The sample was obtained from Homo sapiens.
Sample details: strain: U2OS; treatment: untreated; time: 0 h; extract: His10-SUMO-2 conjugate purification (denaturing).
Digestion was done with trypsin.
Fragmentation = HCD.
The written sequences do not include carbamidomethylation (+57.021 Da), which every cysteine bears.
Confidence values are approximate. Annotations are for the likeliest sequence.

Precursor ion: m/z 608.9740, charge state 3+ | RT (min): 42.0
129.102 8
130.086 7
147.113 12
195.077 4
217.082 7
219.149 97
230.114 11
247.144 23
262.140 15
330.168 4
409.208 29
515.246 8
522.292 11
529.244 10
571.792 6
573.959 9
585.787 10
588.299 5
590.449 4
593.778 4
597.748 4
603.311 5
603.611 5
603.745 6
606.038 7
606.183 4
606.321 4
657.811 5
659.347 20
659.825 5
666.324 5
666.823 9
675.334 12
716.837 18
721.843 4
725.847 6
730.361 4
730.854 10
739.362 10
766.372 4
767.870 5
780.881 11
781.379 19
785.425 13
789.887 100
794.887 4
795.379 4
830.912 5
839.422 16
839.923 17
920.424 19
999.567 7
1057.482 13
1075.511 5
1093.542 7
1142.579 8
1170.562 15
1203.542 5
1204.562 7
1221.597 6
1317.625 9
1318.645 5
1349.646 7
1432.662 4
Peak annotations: 129.102 [y1-H2O]; 130.086 [y1-NH3]; 147.113 [y1]; 219.149 [a2]; 230.114 [int. TQ]; 247.144 [b2]; 262.140 [y2]; 409.208 [y3]; 522.292 [y4]; 659.347 [y5]; 666.324 [y10-H2O 2+]; 666.823 [y10-NH3 2+]; 675.334 [y10 2+]; 730.361 [y11-H2O 2+]; 730.854 [y11-NH3 2+]; 739.362 [y11 2+]; 780.881 [y12-H2O 2+]; 781.379 [y12-NH3 2+]; 789.887 [y12 2+]; 839.422 [y13 2+]; 839.923 [y13 2+ isotope]; 1093.542 [y8]; 1221.597 [y9]
Peptide candidates:
  FVTQQQYRDHLFDK (99%)
Modified residues: none
Formula: C83H121N23O24
Precursor error: +2.6 ppm
Matched intensity: 62%
Backbone bonds with an ion: 11 of 13
Residues the ladder does not order: Y7-D9